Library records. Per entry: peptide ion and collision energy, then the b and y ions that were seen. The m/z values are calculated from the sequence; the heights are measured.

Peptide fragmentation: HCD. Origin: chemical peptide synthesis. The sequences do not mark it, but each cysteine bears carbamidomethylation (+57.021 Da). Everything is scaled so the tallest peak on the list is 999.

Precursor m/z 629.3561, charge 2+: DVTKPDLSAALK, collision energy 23
147.113: 230 (y1)
215.103: 120 (b2)
260.197: 90 (y2)
316.150: 180 (b3)
331.234: 30 (y3)
444.245: 70 (b4)
471.785: 200 (y9 2+)
499.761: 70 (b10 2+)
522.308: 450 (y10 2+)
571.843: 170 (y11 2+)
602.387: 50 (y6)
656.325: 60 (b6)
814.467: 999 (y8)
942.562: 70 (y9)
998.515: 100 (b10)
1043.609: 90 (y10)
1111.599: 70 (b11)

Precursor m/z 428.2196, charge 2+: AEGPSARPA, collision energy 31
187.108: 80 (y2)
201.087: 270 (b2)
258.108: 50 (b3)
299.669: 370 (y6 2+)
328.180: 40 (y7 2+)
343.209: 90 (y3)
414.246: 190 (y4)
501.278: 639 (y5)
598.331: 280 (y6)
655.352: 999 (y7)
766.384: 60 (b8)
784.395: 30 (y8)

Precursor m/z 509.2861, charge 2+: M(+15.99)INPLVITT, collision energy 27
120.066: 350 (y1)
221.113: 779 (y2)
261.127: 250 (b2)
334.197: 80 (y3)
375.170: 260 (b3)
585.307: 310 (b5)
684.375: 999 (b6)
797.459: 470 (b7)
898.507: 70 (b8)

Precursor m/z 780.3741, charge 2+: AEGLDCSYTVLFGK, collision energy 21
147.113: 40 (y1)
201.087: 350 (b2)
204.134: 649 (y2)
258.108: 400 (b3)
351.203: 579 (y3)
371.193: 340 (b4)
464.287: 579 (y4)
486.219: 330 (b5)
537.768: 30 (y9 2+)
563.355: 140 (y5)
595.282: 100 (y10 2+)
646.250: 110 (b6)
651.824: 100 (y11 2+)
664.403: 250 (y6)
680.334: 619 (y12 2+)
733.282: 70 (b7)
744.856: 160 (y13 2+)
827.466: 230 (y7)
896.345: 90 (b8)
914.498: 360 (y8)
997.393: 60 (b9)
1074.529: 490 (y9)
1096.462: 120 (b10)
1189.556: 999 (y10)
1209.546: 150 (b11)
1302.640: 70 (y11)
1356.614: 140 (b12)
1359.661: 330 (y12)
1413.635: 10 (b13)